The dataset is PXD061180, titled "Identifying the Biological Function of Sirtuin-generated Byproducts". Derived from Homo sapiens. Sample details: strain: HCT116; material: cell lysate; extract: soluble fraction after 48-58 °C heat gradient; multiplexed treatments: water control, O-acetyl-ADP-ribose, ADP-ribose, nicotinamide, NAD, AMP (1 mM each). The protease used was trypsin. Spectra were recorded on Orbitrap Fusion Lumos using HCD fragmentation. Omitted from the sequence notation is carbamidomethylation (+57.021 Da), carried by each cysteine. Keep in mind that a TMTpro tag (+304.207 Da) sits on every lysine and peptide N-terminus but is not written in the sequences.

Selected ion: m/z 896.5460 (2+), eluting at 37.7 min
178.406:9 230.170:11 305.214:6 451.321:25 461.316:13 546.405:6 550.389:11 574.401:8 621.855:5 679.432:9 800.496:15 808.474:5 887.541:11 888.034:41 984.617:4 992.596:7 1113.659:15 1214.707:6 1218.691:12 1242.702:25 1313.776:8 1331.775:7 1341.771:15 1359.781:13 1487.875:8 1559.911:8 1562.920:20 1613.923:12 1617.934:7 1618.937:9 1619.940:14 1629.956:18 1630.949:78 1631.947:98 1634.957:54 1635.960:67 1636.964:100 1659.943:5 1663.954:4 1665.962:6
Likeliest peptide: RLPEAIEEVK 99%
Mods: only the fixed ones; Elemental formula: C68[13C]14H140N16[15N]4O23; Cleavages seen: 7 of 9; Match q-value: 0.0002; Protein: Glyoxylate reductase/hydroxypyruvate reductase (GRHPR, Q9UBQ7); Taxon: Homo sapiens
Fragment annotation: intact tag 305.214, y1 451.321, b1 461.316, a2 546.405, y2 550.389, b2 574.401, b8^2+ 621.855, y3 679.432, b4 800.496, y4 808.474, p-H2O^2+ 887.541, p-NH3^2+ 888.034, b6 984.617, y6 992.596, b7 1113.659, a8 1214.707, y8 1218.691, b8 1242.702, y9-H2O 1313.776, y9 1331.775, b9 1341.771